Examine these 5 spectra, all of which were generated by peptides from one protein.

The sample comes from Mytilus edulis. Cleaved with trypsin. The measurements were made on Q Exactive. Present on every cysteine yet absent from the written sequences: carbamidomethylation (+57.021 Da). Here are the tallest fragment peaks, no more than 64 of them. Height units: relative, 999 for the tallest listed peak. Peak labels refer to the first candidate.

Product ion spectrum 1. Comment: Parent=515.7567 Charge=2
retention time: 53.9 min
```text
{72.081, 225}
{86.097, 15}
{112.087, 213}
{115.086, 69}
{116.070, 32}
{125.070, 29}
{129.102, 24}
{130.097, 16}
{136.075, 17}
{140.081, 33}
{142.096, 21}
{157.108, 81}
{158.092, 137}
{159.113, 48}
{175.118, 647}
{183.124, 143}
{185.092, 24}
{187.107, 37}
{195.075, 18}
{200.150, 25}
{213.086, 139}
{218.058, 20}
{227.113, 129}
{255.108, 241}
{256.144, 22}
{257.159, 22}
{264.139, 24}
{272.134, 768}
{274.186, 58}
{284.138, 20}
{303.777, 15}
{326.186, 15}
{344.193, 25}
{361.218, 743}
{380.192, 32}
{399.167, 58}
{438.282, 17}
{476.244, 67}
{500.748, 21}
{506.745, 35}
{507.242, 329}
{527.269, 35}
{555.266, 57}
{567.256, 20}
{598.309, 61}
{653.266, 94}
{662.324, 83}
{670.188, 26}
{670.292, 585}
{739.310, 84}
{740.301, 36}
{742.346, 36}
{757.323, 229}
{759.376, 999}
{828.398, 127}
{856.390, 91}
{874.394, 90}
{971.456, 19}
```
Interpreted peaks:
72.08 immonium V
112.09 immonium R-NH3
157.11 y1-H2O
158.09 y1-NH3
159.11 internal SV-CO
175.12 y1
185.09 internal DP-CO
187.11 internal SV
213.09 internal DP
255.11 b2-NH3
256.14 internal PW-CO
257.16 y2-NH3
272.13 b2
274.19 y2
284.14 internal PW
344.19 y3-NH3
361.22 y3
380.19 y6^2+
399.17 internal DPW
476.24 y4
506.75 p-H2O^2+
507.24 p-NH3^2+
527.27 a4
555.27 b4
653.27 b5-NH3
662.32 y5
670.29 b5
739.31 b6-H2O
740.30 b6-NH3
742.35 y6-NH3
757.32 b6
759.38 y6
828.40 a7
856.39 b7
874.39 y7
Interpretation: RDPWDSVR (confident, 99%)

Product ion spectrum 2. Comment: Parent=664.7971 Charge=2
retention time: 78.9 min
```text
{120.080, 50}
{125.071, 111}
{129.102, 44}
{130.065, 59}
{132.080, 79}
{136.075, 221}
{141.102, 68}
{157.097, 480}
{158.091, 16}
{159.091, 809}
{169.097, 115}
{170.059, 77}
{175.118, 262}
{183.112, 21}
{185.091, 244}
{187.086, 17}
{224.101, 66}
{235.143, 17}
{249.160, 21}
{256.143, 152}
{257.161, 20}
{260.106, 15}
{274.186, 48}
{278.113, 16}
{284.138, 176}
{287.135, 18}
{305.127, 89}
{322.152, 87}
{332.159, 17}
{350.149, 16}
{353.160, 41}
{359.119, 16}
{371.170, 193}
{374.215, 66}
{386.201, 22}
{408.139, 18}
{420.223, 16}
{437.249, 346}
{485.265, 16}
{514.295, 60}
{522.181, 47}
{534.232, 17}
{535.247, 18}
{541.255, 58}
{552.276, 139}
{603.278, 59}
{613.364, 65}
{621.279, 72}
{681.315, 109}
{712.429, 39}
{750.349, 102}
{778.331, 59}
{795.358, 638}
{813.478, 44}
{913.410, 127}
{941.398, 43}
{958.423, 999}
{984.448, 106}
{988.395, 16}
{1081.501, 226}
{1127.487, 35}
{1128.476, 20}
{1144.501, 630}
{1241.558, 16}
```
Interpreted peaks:
136.08 immonium Y
157.10 a2
158.09 y1-NH3
159.09 immonium W
175.12 y1
185.09 b2
256.14 internal PW-CO
257.16 y2-NH3
274.19 y2
278.11 internal YN
284.14 internal PW
322.15 internal WY-CO
332.16 y5-H2O^2+
350.15 internal WY
353.16 b3-H2O
359.12 internal NED
371.17 b3
408.14 internal EDY
420.22 y3-NH3
437.25 y3
522.18 internal YNED
534.23 b4
535.25 y4-NH3
552.28 y4
621.28 y9^2+
681.32 y5
778.33 y6-NH3
795.36 y6
941.40 y7-NH3
958.42 y7
1144.50 y8
1241.56 y9
Interpretation: SPWYNEDYVR (confident, 99%)
Another precursor seems to contribute: KVTNAVVTVPAYFNDAQR, 3+, precursor 665.02. Ions: y3 374.22, b5 514.30, y5 603.28, b6 613.36, b7 712.43, y6 750.35, b8 813.48, y7 913.41, y8 984.45, y9 1081.50

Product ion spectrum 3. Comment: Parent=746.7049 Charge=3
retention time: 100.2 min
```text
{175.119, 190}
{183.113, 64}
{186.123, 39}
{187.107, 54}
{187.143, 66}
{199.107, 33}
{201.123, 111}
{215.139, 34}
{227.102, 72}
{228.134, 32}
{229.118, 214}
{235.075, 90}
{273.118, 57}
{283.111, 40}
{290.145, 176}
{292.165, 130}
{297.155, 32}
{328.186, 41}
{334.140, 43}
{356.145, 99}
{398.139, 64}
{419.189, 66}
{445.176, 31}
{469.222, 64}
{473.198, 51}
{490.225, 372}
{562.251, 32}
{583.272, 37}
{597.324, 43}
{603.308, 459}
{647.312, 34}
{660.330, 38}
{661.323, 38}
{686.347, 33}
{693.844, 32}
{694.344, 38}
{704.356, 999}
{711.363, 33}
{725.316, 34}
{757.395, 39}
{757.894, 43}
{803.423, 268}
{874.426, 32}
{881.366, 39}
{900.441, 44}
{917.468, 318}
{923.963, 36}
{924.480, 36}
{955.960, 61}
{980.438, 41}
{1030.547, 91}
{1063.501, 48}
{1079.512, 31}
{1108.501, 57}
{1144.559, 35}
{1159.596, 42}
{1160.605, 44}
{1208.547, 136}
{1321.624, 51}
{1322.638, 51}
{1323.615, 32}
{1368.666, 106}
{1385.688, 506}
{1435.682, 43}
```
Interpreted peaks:
175.12 y1
187.11 internal VS
187.14 internal TI-CO
199.11 internal PE-CO
201.12 a2
215.14 internal TI
227.10 internal PE
228.13 internal LN
229.12 b2
235.08 internal SM[+15.9949]
273.12 y2-NH3
290.15 y2
292.17 internal YK
328.19 b3
334.14 internal VSM[+15.9949]
356.15 internal PEE
398.14 internal SM[+15.9949]Y
419.19 y3
473.20 y4-NH3
490.23 y4
562.25 b5
583.27 internal PEELN
603.31 y5
661.32 b11^2+
686.35 y6-H2O
704.36 y6
725.32 b6
757.40 y13^2+
757.89 y13^2+ iso1
803.42 y7
900.44 y8-NH3
917.47 y8
923.96 y16-CH4SO^2+
955.96 y16^2+
1030.55 y9
1079.51 b9
1159.60 y10
1160.61 y10 iso1
1208.55 b10
1321.62 b11
1322.64 b11 iso1
1368.67 y12-NH3
1385.69 y12
1435.68 b12
Interpretation: LDVSM[+15.9949]YKPEELNVTIAEDR (confident, 99%)

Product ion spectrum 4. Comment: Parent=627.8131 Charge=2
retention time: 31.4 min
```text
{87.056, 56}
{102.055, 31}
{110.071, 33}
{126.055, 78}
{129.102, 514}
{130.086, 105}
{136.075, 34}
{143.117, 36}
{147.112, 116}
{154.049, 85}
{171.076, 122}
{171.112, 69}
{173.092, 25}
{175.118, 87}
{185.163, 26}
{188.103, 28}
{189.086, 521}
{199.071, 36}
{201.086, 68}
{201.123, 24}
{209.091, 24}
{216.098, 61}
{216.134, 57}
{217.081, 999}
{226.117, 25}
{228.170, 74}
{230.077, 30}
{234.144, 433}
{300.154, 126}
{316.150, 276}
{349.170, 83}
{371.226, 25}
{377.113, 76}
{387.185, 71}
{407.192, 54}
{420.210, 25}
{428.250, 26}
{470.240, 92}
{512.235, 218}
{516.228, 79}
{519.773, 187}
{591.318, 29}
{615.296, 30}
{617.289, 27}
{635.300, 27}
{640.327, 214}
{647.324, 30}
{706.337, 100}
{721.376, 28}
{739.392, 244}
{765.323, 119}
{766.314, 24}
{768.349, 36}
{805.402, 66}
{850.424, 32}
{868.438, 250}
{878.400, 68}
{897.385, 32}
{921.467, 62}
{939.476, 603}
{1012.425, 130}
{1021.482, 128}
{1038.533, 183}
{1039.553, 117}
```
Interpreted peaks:
102.06 immonium E
129.10 y1-H2O
130.09 y1-NH3
136.08 immonium Y
143.12 internal VA-CO
147.11 y1
171.11 internal VA
173.09 internal AE-CO
189.09 a2
199.07 b2-H2O
201.09 internal AE
216.13 y2-H2O
217.08 b2
228.17 internal VK
234.14 y2
300.15 internal EVA
316.15 b3
349.17 y3
387.19 b4
407.19 internal KYD
428.25 internal AEVK
470.24 y8^2+
512.24 y4
516.23 b5
519.77 y9^2+
615.30 b6
640.33 y5
739.39 y6
850.42 y7-H2O
868.44 y7
921.47 y8-H2O
939.48 y8
1021.48 b9
1038.53 y9
Interpretation: SEVAEVKYDSK (confident, 99%)
Another precursor seems to contribute: DNM[+15.9949]ITEDSDAK, 2+, precursor 627.76. Ions: b2 230.08, b3 377.11, y4 420.21, y7 765.32, y8 878.40

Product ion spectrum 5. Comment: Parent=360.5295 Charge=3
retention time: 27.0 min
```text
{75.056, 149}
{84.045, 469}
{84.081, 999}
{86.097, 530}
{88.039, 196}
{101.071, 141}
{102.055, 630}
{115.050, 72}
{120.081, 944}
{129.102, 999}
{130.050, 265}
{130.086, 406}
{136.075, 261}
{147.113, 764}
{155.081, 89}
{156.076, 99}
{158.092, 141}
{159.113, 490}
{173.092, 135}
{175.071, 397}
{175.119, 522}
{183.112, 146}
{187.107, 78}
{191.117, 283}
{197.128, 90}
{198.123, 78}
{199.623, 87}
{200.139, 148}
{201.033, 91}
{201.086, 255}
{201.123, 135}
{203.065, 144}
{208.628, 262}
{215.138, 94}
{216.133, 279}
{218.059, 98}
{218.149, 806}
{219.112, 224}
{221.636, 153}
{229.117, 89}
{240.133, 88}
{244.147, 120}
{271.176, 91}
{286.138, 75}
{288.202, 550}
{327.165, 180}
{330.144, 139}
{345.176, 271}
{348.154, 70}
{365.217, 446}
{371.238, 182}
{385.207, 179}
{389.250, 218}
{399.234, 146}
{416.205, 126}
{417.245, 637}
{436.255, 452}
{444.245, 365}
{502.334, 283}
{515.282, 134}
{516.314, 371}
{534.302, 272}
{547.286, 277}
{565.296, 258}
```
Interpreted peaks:
84.05 immonium E-H2O
84.08 immonium K-NH3
102.06 immonium E
120.08 immonium F
129.10 y1-H2O
130.09 y1-NH3
147.11 y1
173.09 b3^2+
183.11 y3^2+
198.12 b2-H2O
200.14 y2-H2O
201.12 y2-NH3
216.13 b2
218.15 y2
327.17 b3-H2O
330.14 internal EAF-H2O
345.18 b3
348.15 internal EAF
365.22 y3
436.26 y4
444.25 b4
515.28 b5
547.29 y5-H2O
565.30 y5
Interpretation: SKEVAEAFAK (confident, 99%)

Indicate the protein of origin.
CRYAB (MEDL_63267, A0A8S3VBZ7).

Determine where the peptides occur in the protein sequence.
RDPWDSVR (34-41), SPWYNEDYVR (67-76), SKEVAEAFAK (77-86), SEVAEVKYDSK (87-97), LDVSMYKPEELNVTIAEDR (103-121).

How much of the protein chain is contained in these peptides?
The protein has 208 residues and they cover 58 of them (28%).